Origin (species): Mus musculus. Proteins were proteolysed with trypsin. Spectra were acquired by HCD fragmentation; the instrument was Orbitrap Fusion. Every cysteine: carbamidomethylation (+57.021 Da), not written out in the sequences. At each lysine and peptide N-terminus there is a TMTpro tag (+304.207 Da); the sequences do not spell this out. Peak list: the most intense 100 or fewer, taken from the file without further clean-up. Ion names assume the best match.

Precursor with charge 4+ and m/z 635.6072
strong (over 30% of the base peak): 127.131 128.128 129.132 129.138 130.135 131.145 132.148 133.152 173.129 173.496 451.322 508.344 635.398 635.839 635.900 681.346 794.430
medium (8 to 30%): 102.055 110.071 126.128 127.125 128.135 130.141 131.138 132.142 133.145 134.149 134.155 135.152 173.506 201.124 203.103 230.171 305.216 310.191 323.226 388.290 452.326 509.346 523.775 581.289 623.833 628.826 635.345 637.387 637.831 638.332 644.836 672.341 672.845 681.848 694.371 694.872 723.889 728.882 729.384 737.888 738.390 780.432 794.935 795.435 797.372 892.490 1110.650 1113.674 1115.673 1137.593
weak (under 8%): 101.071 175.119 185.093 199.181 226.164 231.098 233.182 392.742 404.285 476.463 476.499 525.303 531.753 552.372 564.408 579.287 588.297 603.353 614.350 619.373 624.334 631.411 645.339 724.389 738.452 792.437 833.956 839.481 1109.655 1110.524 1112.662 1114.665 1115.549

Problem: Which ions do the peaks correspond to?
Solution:
* 451.32 = y(1) +K
* 226.16 = y(1)++
* 508.34 = y(2) +G
* 637.39 = y(3) +E
* 839.48 = y(5) +TT
* 1137.59 = b(9)
* 637.83 = b(10)++ +H
* 681.35 = b(11)++ +S
* 737.89 = b(12)++ +L
* 794.43 = b(13)++ +L
* 619.37 = y(3)-H2O
* 310.19 = y(3)-H2O++
* 628.83 = b(10)-H2O++
* 672.34 = b(11)-H2O++
* 728.88 = b(12)-H2O++
* 892.49 = b(15)-H2O++
* 173.13 = int SL-CO
* 185.09 = int TT-H2O
* 201.12 = int SL
* 203.10 = int TT
* 231.10 = int TE
* 102.06 = imm(E)
* 110.07 = imm(H)
* 305.22 = whole tag
* 126.13 = tag reporter
* 127.13 = tag reporter
* 127.13 = tag reporter
* 128.13 = tag reporter
* 128.14 = tag reporter
* 129.13 = tag reporter
* 129.14 = tag reporter
* 130.14 = tag reporter
* 130.14 = tag reporter
* 131.14 = tag reporter
* 131.15 = tag reporter
* 132.14 = tag reporter
* 132.15 = tag reporter
* 133.15 = tag reporter
* 133.15 = tag reporter
* 134.15 = tag reporter
* 134.16 = tag reporter
* 135.15 = tag reporter
* 452.33 = y(1) 13C
* 509.35 = y(2) 13C
* 638.33 = b(10)++ 13C
* 672.85 = b(11)-H2O++ 13C
* 681.85 = b(11)++ 13C
* 729.38 = b(12)-H2O++ 13C
* 738.39 = b(12)++ 13C
* 794.94 = b(13)++ 13C
* 795.44 = b(13)++ 13C2

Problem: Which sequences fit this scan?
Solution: {"TVVSGSCAAHSLLITTEGK": "98%"}

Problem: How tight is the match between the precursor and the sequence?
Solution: The deviation from the calculated m/z of 635.6066 is +1.0 ppm.